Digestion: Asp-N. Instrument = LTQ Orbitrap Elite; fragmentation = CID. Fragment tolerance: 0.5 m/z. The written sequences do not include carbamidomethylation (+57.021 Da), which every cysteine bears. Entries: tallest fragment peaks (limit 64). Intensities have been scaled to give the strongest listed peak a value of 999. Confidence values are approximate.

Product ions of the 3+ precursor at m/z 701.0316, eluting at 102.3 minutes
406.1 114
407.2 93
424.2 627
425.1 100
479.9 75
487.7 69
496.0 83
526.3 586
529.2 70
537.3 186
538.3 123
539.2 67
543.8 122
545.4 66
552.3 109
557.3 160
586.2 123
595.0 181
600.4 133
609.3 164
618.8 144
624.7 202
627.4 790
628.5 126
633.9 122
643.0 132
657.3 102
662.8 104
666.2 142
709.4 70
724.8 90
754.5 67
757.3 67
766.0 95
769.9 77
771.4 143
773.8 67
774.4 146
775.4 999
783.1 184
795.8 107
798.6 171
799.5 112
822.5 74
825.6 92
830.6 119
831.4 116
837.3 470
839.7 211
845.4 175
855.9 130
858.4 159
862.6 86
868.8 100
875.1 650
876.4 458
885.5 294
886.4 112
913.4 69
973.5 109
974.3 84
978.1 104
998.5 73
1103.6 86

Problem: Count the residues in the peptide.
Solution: Residues: 18.

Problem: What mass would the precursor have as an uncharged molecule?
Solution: Neutral mass = 3 × (m/z − 1.00728) = 2100.073 Da.

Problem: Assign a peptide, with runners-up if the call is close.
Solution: DDFKTRLNILNSFLPGNH
Estimated probability: 99%

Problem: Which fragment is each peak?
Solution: {"424.2": "y4", "537.3": "y5 +L", "771.4": "y7 +SF", "885.5": "y8 +N", "998.5": "y9 +L", "798.6": "y14(2+)", "862.6": "y15(2+) +K", "876.4": "b7", "496.0": "b8(2+) +N", "1103.6": "b9 +I", "552.3": "b9(2+)", "609.3": "b10(2+) +L", "709.4": "b12(2+) +NS", "783.1": "b13(2+) +F", "839.7": "b14(2+) +L", "858.4": "b7-H2O", "830.6": "b14-H2O(2+)", "973.5": "b17(2+) or b8-NH3", "425.1": "y4+i", "886.4": "y8+i"}

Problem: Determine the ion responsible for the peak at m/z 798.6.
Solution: That peak, m/z 798.6, is y14(2+): the last 14 residues (TRLNILNSFLPGNH), charge 2+.

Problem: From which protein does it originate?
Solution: Protein disulfide-isomerase C17H9.14c (SPAC17H9.14c, O13811), residues 342 to 359.

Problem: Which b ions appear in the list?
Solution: b7, b8, b9, b10, b12, b13 and b14.

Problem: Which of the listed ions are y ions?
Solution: y4, y5, y7, y8, y9, y14 and y15.